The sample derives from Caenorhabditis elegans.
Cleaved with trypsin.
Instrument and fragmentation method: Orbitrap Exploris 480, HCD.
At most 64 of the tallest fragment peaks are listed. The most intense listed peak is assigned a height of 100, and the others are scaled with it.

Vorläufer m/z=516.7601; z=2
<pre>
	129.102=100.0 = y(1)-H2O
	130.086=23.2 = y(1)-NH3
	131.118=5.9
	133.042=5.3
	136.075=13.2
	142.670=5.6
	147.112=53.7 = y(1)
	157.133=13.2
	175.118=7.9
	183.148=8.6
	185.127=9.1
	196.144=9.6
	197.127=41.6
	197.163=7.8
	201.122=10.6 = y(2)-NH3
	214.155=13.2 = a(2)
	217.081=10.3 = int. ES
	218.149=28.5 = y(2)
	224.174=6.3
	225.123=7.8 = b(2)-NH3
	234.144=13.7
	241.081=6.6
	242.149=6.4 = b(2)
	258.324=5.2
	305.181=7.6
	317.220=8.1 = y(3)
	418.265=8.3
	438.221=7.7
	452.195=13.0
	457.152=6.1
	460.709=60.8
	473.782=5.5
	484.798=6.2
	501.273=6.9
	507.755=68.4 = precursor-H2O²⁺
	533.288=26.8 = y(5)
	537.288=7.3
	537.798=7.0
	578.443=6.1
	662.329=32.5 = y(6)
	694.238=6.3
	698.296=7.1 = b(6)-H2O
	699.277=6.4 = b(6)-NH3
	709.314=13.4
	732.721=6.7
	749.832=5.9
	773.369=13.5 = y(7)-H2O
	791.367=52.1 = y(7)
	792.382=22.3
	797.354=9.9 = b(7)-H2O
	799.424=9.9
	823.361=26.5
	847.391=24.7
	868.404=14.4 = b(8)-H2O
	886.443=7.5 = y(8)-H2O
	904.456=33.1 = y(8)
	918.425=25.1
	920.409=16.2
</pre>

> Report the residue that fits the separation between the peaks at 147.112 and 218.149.
That is a gap of 71.037, so it matches alanine (A) (residue mass 71.037).

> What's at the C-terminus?
K = lysine.

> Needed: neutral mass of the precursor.
It comes to 1031.506 Da, via (m/z − 1.00728) × 2.

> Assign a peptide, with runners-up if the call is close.
QLEESEVAK 90%

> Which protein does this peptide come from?
Myosin-11 (nmy-1, Q20641), residues 1404 to 1412.

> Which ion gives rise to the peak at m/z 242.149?
m/z: 242.149 | Ion: b(2) | Description: the first 2 residues (QL), charge 1+

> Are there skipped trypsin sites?
There are none.